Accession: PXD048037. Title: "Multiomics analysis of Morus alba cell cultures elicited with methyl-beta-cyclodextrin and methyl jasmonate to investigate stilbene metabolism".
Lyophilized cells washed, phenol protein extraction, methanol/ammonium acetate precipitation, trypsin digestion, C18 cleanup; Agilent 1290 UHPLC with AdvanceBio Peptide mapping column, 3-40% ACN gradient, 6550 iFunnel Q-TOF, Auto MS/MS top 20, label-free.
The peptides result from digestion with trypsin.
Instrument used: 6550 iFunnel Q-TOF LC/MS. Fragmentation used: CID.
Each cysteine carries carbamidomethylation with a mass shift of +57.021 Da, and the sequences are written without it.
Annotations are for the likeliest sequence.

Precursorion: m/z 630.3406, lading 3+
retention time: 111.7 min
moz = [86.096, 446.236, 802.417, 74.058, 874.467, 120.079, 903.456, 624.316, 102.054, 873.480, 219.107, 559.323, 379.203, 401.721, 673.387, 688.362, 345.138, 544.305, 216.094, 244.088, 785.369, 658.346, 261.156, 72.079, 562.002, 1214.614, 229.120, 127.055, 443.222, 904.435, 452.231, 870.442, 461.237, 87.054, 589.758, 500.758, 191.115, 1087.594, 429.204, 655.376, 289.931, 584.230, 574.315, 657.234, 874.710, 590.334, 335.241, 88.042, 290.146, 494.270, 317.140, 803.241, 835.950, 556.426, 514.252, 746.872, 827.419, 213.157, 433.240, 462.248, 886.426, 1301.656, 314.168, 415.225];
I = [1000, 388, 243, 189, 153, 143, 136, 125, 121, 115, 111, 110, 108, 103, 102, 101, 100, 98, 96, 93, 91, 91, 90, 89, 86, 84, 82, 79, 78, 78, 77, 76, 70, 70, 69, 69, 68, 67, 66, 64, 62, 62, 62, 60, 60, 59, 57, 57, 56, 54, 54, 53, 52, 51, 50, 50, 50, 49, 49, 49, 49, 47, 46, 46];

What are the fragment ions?
86.096 -> L/I immonium, 446.236 -> y4, 802.417 -> y7, 120.079 -> F immonium, 903.456 -> y8, 102.054 -> E immonium, 873.480 -> b8, 559.323 -> y5, 673.387 -> b6, 688.362 -> y6, 345.138 -> int TNE, 785.369 -> y7-NH3, 658.346 -> y12²⁺, 72.079 -> V immonium, 229.120 -> int VE, 443.222 -> b4-H2O, 452.231 -> y8²⁺, 461.237 -> b4, 87.054 -> N immonium, 191.115 -> a2, 1087.594 -> b10, 429.204 -> y4-NH3, 655.376 -> b6-H2O, 574.315 -> b5, 290.146 -> y2, 835.950 -> y15²⁺, 886.426 -> y8-NH3

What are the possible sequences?
FALEIVEAITNEIGVDR - 99%

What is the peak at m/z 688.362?
Ion: y6. m/z: 688.362. Corresponds to the last 6 residues (EIGVDR), charge 1+.

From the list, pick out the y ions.
y2, y4, y5, y6, y7, y8, y12 and y15.